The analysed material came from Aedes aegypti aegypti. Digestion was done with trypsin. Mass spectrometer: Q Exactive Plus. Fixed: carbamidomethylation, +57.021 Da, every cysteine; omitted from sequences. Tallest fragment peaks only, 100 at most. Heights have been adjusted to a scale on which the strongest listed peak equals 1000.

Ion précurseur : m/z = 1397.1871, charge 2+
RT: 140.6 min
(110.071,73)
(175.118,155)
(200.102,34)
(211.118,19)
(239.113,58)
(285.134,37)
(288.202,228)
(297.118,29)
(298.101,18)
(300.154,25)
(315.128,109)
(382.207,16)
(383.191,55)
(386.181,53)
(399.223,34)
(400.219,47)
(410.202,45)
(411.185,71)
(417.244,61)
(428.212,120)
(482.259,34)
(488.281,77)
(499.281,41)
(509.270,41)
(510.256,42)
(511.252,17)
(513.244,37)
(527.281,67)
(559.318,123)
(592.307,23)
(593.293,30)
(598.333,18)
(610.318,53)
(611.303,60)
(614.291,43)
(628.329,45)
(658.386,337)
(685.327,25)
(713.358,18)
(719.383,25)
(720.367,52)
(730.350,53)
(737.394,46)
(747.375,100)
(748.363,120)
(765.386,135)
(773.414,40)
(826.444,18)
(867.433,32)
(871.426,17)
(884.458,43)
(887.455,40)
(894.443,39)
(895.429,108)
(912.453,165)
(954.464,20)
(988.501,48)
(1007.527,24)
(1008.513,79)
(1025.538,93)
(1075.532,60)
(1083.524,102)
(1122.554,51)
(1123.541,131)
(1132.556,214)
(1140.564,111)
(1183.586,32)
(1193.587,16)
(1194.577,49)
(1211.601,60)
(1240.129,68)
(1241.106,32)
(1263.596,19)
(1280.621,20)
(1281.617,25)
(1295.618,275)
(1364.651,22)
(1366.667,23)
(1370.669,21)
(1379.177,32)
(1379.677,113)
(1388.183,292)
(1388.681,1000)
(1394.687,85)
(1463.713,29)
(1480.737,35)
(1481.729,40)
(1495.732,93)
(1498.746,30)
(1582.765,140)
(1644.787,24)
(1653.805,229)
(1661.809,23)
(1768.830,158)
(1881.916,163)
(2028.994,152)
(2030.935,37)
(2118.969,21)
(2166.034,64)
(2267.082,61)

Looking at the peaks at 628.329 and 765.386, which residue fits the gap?
Gap of 137.057 observed, consistent with residue mass 137.059 for histidine (H).

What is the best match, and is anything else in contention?
QADLVTHFLDASTVYGSTNDVAAELR
ID confidence: confident

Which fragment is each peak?
y1 175.118
y2 288.202
y3 417.244
y4 488.281
y5 559.318
y6 658.386
y7 773.414
y8 887.455
y9 988.501
y10 1075.532
y11 1132.556
y12 1295.618
y13 1394.687
y14 1495.732
y14++ 748.363
y15 1582.765
y16 1653.805
y17 1768.830
y18 1881.916
y19 2028.994
y20 2166.034
y20++ 1083.524
y21 2267.082
y22++ 1183.586
y23++ 1240.129
b2 200.102
b3 315.128
b4 428.212
b5 527.281
b6 628.329
b7 765.386
b8 912.453
b9 1025.538
b10 1140.564
b11 1211.601
b14 1498.746
b15 1661.809
y3-NH3 400.219
b3-H2O 297.118
b3-NH3 298.101
b4-H2O 410.202
b4-NH3 411.185
b5-H2O 509.270
b5-NH3 510.256
b6-H2O 610.318
b6-NH3 611.303
b7-H2O 747.375
b8-H2O 894.443
b8-NH3 895.429
b9-H2O 1007.527
b9-NH3 1008.513
b10-H2O 1122.554
b10-NH3 1123.541
b11-H2O 1193.587
b11-NH3 1194.577
b12-H2O 1280.621
b12-NH3 1281.617
b14-H2O 1480.737
b14-NH3 1481.729
b15-NH3 1644.787
b20-NH3 2118.969
a7 737.394
a8 884.458
parent-H2O++ 1388.183
parent-NH3++ 1388.681
int. TH-CO 211.118
int. TH 239.113
int. HF 285.134
int. ADL 300.154
int. THF 386.181
int. ADLV 399.223
int. HFLD 513.244
H immonium 110.071